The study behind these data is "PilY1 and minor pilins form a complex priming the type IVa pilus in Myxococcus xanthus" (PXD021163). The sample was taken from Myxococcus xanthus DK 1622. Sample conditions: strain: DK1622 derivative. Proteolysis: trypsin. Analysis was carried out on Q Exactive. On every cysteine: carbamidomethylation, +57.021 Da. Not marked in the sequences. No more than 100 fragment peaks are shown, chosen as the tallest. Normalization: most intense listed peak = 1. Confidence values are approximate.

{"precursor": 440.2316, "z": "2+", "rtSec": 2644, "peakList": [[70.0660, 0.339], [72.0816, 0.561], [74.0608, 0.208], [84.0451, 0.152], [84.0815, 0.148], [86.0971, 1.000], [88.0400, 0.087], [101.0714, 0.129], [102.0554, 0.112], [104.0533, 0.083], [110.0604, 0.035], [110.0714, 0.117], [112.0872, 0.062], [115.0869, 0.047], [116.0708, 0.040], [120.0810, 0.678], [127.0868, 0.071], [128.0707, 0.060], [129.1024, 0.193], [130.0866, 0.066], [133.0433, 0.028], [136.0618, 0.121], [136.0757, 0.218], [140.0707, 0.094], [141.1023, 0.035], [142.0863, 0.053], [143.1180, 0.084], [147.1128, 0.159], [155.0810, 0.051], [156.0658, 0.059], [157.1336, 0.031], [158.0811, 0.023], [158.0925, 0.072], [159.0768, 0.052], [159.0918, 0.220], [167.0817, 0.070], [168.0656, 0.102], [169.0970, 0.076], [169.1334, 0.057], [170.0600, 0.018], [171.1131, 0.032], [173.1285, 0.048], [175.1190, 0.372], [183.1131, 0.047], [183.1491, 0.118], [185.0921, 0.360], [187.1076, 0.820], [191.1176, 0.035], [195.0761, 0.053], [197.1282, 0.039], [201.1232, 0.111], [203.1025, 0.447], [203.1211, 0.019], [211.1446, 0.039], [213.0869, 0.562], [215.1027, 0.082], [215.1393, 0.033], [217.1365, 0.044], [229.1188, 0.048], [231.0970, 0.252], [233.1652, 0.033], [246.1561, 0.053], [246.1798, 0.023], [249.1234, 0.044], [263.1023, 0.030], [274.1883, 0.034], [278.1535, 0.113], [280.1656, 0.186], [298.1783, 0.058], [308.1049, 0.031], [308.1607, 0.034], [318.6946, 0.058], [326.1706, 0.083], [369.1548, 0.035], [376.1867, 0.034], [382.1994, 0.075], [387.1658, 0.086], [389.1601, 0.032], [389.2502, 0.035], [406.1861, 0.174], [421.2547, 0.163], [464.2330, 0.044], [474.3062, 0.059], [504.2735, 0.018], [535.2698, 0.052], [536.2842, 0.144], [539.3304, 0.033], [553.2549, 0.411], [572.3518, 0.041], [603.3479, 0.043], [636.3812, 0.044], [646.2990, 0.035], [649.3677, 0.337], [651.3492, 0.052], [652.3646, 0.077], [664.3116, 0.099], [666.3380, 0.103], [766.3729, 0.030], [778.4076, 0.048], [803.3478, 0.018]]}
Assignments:
y1 +R	175.1190
y2 +V	274.1883
y3 +F	421.2547
y4 +D	536.2842
y5 +L	649.3677
y6 +E	778.4076
b2 +TE	231.0970
y1-NH3	158.0925
b2-H2O	213.0869
b3-H2O	326.1706
a1	74.0608
a2	203.1025
int. LDF	376.1867
imm V	72.0816
imm E-H2O	84.0451
imm L/I	86.0971
imm D	88.0400
imm E	102.0554
imm R-NH3	112.0872
imm F	120.0810
Peptide candidates:
* TELDFVR - 0.99
Modified residues: none | Monoisotopic mass: 878.4498 Da | Share of listed intensity explained: 43% | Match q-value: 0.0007 | Protein match: PilZ domain-containing protein (MXAN_0961, Q1DDQ1) | Location: 187-193 | Species: Myxococcus xanthus | Observed mass: 878.449 Da